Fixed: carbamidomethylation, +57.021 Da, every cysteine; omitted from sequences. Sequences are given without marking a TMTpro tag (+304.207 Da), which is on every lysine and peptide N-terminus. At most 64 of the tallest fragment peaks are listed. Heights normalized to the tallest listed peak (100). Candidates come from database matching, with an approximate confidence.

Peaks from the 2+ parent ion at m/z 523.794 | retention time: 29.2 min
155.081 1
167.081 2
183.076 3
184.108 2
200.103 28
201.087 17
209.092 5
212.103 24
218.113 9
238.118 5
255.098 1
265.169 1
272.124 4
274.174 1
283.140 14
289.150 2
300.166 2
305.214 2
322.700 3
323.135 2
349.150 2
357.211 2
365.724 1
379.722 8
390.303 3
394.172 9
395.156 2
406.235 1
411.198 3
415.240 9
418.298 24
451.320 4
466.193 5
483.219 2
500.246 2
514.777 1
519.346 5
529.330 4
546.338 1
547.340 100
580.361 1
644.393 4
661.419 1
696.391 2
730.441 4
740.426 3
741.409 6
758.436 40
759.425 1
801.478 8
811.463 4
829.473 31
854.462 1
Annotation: 218.113 -> y(2), 289.150 -> y(3), 500.246 -> y(5), 418.298 -> b(1), 547.340 -> b(2), 644.393 -> b(3), 758.436 -> b(4), 829.473 -> b(5), 200.103 -> y(2)-H2O, 201.087 -> y(2)-NH3, 272.124 -> y(3)-NH3, 483.219 -> y(5)-NH3, 529.330 -> b(2)-H2O, 740.426 -> b(4)-H2O, 741.409 -> b(4)-NH3, 811.463 -> b(5)-H2O, 390.303 -> a(1), 519.346 -> a(2), 730.441 -> a(4), 801.478 -> a(5), 184.108 -> int PN-CO, 212.103 -> int PN, 283.140 -> int PNA, 411.198 -> int PNAQ, 305.214 -> whole tag
Match: LEPNAQA - almost certain
Modified residues: only the fixed ones
Chemical formula: C39[13C]7H76N10[15N]2O15
Monoisotopic mass: 1045.5729 Da
Cleavages seen: 5 of 6
Observed mass: 1045.573 Da
Termini: one end was not made by the enzyme
Residues the ladder does not order: Q6-A7

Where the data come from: Sample source (organism): Mus musculus. Sample details: extract: streptavidin-enriched biotinylated proteins; fraction: fraction 1. The sample was digested using trypsin. Which fragmentation method? HCD.